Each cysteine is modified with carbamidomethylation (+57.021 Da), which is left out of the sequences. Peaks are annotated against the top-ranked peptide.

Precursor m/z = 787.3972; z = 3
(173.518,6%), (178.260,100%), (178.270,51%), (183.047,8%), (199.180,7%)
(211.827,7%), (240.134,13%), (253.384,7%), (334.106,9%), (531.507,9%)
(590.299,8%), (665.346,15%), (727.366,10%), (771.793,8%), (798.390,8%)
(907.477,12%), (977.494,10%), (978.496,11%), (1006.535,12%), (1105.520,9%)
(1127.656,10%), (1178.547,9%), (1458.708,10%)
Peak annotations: 665.346 -> y6 | 907.477 -> y8 | 1006.535 -> y9 | 727.366 -> b12^2 | 240.134 -> b2-H2O
Potential peptides:
#1 EKLTGLHEMWEVLESTTQTK, probability 0.60

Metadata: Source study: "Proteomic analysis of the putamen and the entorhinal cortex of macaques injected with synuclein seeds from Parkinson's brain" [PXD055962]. Baboons were injected in the striatum with small or large alpha-synuclein proteopathic seeds purified from Parkinson's disease brains to study prion-like spreading in primates. Proteomics of the putamen (local) and entorhinal cortex (distant) was performed to assess temporal and spatial responses to seed injection. Putamen and entorhinal cortex patches lysed in RIPA; 5 µg protein short SDS-PAGE, in-gel trypsin digestion, peptide extraction; label-free LC-MS/MS on Orbitrap Fusion Lumos. Sample conditions: organism: Papio (baboon). The digest was prepared with trypsin. Spectra were acquired by HCD fragmentation; the instrument was Orbitrap Fusion Lumos.